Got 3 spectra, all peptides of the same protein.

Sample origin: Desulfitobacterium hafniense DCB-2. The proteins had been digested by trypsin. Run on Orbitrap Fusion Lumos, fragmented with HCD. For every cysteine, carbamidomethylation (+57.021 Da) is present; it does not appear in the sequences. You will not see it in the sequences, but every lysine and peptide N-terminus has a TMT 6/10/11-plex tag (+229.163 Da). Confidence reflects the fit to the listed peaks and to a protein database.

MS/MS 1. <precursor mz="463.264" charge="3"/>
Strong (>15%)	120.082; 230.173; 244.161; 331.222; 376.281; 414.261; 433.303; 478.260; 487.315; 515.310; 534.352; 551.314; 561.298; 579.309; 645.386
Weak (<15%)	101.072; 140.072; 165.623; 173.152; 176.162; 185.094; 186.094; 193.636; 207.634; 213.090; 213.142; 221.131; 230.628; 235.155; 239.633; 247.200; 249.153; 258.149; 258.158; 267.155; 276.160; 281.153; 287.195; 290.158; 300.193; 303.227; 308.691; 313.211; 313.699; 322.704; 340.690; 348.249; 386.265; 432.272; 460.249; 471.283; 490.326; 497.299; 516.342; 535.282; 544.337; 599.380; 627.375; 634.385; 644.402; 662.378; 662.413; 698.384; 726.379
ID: TM[Oxidation]TFQTGK, 99%
Annotated peaks: 120.08: immonium F, 433.30: y2, 534.35: y3, 579.31: b3, 478.26: b2, 331.22: b1, 230.17: tag ion, 551.31: a3, 515.31: b3-CH4SO, 376.28: y1, 645.39: y4-NH3, 414.26: b2-CH4SO, 561.30: b3-H2O, 662.41: y4, 726.38: b4, 698.38: a4, 644.40: y4-H2O, 101.07: immonium Q, 303.23: a1, 322.70: y4-H2O(2+), 662.38: b4-CH4SO, 516.34: y3-H2O, 460.25: b2-H2O

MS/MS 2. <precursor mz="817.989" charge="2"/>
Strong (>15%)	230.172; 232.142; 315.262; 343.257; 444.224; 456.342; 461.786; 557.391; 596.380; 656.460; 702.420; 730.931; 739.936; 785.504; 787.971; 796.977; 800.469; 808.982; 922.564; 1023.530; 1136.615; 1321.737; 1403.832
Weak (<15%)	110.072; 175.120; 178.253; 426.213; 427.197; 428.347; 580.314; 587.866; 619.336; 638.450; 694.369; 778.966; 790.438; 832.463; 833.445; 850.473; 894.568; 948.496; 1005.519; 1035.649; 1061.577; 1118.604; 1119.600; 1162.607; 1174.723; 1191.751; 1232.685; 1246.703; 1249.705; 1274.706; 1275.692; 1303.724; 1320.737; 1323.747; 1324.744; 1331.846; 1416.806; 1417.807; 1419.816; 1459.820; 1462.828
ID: LITVEHIRPDGR, 99%
Annotated peaks: 232.14: y2, 230.17: tag ion, 343.26: b1, 785.50: b5, 808.98: precursor-H2O(2+), 1403.83: b10, 315.26: a1, 702.42: b10(2+), 557.39: b3, 456.34: b2, 922.56: b6, 730.93: b11(2+), 444.22: y4, 656.46: b4, 461.79: b6(2+), 596.38: b8(2+), 110.07: immonium H, 428.35: a2, 1275.69: y11-NH3, 833.45: y7-NH3, 1035.65: b7, 1162.61: y10-NH3, 175.12: y1, 1174.72: b8-NH3, 426.21: y4-H2O, 587.87: b8-NH3(2+), 638.45: b4-H2O, 894.57: a6, 1191.75: b8, 1274.71: y11-H2O, 832.46: y7-H2O, 850.47: y7, 427.20: y4-NH3

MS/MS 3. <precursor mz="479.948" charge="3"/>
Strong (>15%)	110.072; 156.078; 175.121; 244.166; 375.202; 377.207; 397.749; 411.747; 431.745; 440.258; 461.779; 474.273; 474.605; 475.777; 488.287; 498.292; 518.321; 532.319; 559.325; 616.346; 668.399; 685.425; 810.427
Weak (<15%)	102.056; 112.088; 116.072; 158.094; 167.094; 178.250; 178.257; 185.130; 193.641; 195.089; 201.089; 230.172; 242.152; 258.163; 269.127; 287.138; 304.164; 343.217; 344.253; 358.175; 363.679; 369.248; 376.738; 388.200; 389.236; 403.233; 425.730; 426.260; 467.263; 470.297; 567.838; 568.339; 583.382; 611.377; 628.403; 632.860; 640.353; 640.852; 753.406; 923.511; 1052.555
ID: REIGHGALAER, 99%
Annotated peaks: 616.35: y6, 110.07: immonium H, 175.12: y1, 475.78: b7(2+), 668.40: b4-NH3, 440.26: b6(2+), 498.29: b2-NH3, 532.32: b8(2+), 559.33: y5, 488.29: y4, 431.75: b6-NH3(2+), 377.21: y7(2+), 474.61: precursor-NH3(3+) 13C, 810.43: y8, 685.43: b4, 474.27: precursor-NH3(3+), 411.75: b5(2+), 375.20: y3, 158.09: y1-NH3, 611.38: b3-NH3, 230.17: tag ion, 403.23: b5-NH3(2+), 167.09: internal GH-CO, 467.26: b7-NH3(2+), 568.34: b9(2+) 13C, 258.16: b2(2+), 242.15: internal GAL, 343.22: b4(2+), 195.09: internal GH, 567.84: b9(2+), 753.41: y7, 287.14: y2-NH3, 201.09: internal AE, 358.18: y3-NH3, 193.64: b1(2+), 112.09: immonium R-NH3, 923.51: y9, 185.13: internal AL, 628.40: b3, 1052.56: y10, 304.16: y2, 102.06: immonium E

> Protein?
Polyribonucleotide nucleotidyltransferase (pnp, B8FR00).

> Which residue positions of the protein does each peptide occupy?
TMTFQTGK (16-23), LITVEHIRPDGR (313-324), REIGHGALAER (404-414).

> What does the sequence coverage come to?
Of the 723 residues in the protein, the peptides cover 31, or 4%.